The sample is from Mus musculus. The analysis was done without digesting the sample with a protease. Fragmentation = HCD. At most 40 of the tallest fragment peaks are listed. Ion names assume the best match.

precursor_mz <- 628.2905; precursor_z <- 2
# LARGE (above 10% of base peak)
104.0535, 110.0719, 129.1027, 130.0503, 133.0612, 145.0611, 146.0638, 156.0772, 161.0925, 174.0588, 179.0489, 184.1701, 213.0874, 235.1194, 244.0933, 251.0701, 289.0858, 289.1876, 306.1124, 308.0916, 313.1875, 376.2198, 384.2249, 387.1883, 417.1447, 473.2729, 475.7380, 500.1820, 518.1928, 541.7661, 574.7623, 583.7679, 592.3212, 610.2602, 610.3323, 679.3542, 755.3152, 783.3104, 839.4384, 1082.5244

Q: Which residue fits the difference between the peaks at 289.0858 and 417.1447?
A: Spacing 128.0589 -> glutamine (Q), residue mass 128.0586.

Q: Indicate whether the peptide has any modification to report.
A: Yes, the peptide carries acetylation on the N-terminus.

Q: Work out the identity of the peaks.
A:
161.0925 y2
289.1876 y3
376.2198 y4
473.2729 y5
610.3323 y6
839.4384 y8
1082.5244 y10
541.7661 y10 2+
174.0588 b1
289.0858 b2
417.1447 b3
518.1928 b4
783.3104 b6
583.7679 b10 2+
592.3212 y6-H2O
475.7380 y9-NH3 2+
500.1820 b4-H2O
574.7623 b10-H2O 2+
146.0638 a1
755.3152 a6
235.1194 int HP
244.0933 int DQ
313.1875 int PSK
384.2249 int PSKA
104.0535 M immonium
110.0719 H immonium

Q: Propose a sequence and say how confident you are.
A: [+42.0106]-MDQTQHPSKAA (prob. 0.99)

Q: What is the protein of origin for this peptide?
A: Solute carrier organic anion transporter family member 1B2 (Slco1b2, Q9JJL3), residues 1 to 11.

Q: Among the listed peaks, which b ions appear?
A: b1, b2, b3, b4, b6 and b10.

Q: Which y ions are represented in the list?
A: y2, y3, y4, y5, y6, y8 and y10.